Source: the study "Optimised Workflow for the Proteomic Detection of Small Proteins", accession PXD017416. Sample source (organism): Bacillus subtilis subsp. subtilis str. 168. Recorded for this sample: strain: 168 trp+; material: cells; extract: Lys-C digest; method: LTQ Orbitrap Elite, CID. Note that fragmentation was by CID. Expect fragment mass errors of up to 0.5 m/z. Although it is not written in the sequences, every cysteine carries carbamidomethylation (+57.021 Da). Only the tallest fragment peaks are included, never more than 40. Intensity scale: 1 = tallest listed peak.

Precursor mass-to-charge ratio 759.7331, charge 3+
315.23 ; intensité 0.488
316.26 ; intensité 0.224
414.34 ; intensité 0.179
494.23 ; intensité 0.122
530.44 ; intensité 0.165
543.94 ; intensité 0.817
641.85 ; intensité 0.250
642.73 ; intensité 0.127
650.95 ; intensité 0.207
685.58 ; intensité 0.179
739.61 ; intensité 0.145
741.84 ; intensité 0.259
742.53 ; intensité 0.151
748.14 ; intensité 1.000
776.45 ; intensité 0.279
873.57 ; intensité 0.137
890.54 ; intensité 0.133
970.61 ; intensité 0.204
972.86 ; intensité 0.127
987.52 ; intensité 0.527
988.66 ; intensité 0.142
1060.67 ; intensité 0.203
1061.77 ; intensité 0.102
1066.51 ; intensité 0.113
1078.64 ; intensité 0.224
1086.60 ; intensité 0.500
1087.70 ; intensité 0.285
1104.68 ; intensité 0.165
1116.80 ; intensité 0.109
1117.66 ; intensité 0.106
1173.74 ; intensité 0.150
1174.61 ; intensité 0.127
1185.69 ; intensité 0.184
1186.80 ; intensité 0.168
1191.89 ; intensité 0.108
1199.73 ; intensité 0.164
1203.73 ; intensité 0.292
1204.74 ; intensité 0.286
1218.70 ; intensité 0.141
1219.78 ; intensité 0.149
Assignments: 776.45 (y8), 890.54 (y9), 1078.64 (y11), 873.57 (b7), 987.52 (b8), 494.23 (b8++), 1086.60 (b9), 543.94 (b9++), 1199.73 (b10), 650.95 (b11++), 1066.51 (b20++), 641.85 (b11-H2O++), 685.58 (b12-H2O++), 988.66 (b8 isotope), 1087.70 (b9 isotope)
Top candidate: [+43.0058]-AVIERFNNVLTSNGAEITGTK
Assignment confidence: 0.35
Measured neutral mass: 2276.177 Da